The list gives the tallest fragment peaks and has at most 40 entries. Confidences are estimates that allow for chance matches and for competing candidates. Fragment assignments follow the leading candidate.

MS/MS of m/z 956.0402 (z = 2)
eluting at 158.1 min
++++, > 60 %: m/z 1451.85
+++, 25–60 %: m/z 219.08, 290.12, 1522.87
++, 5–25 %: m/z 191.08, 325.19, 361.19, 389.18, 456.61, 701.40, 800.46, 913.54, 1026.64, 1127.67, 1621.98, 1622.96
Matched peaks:
| m/z | ion |
|---|---|
| 701.40 | y_7 |
| 800.46 | y_8 +V |
| 913.54 | y_9 +L |
| 1026.64 | y_10 +I |
| 1127.67 | y_11 +T |
| 1451.85 | y_14 +PNL |
| 1522.87 | y_15 +A |
| 1621.98 | y_16 +V |
| 219.08 | b_2 +M(ox)A |
| 290.12 | b_3 +A |
| 389.18 | b_4 +V |
| 191.08 | a_2 |
| 361.19 | a_4 |
Suggested sequence: M(ox)AAVAPNLTILVGELVGAR (very strong, 99%)
Modifications: oxidation on M1 | Error: -0.0 ppm | Measured neutral mass: 1910.066 Da | Order taken from the database: M1-A2, P6-L8, G13-R19

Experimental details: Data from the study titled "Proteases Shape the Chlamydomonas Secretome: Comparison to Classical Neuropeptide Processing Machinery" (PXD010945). Species: Chlamydomonas reinhardtii. Conditions of this sample: material: soluble secretome of mating gametes; extract: SDS-PAGE gel slice, tryptic digest. Proteins were digested with trypsin. The instrument in this experiment was Orbitrap Fusion.